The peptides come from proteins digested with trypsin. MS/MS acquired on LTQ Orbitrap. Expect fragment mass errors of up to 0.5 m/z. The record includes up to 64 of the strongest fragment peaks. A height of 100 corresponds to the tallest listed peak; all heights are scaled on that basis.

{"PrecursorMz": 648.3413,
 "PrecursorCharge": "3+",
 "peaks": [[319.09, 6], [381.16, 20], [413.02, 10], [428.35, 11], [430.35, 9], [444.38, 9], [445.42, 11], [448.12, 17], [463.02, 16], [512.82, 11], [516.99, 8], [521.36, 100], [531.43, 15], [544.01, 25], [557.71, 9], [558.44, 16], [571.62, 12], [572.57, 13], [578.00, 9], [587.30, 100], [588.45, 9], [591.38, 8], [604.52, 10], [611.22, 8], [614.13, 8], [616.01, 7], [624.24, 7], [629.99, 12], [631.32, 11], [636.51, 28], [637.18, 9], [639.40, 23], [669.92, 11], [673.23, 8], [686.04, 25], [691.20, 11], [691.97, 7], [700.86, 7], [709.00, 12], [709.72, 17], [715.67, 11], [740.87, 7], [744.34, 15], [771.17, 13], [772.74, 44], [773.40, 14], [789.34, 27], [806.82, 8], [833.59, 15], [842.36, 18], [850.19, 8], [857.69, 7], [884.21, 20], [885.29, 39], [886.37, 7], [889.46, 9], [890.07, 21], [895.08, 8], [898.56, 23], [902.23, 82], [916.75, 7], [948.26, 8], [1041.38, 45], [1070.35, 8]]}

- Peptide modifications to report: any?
  Nope.

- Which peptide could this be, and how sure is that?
  EVAVNEFLPAEDAINAIK, almost certain

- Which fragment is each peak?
  y10²⁺ 521.36
b8 902.23
y10 1041.38
y14²⁺ 772.74
b8-NH3 885.29
b7 789.34
b17-H2O²⁺ 890.07
b4-H2O 381.16
b16²⁺ 842.36
y5 558.44
y7 744.34
y13²⁺ 715.67
y11²⁺ 578.00
y6-H2O 611.22
b10 1070.35
b15²⁺ 806.82
b11-H2O²⁺ 591.38
b6-H2O 624.24
b8-NH3 13C 886.37
b14-H2O²⁺ 740.87

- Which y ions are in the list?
  y5, y7, y10, y11, y13 and y14.

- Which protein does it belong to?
  Soluble inorganic pyrophosphatase (IPP, Q0DYB1), residues 181 to 198.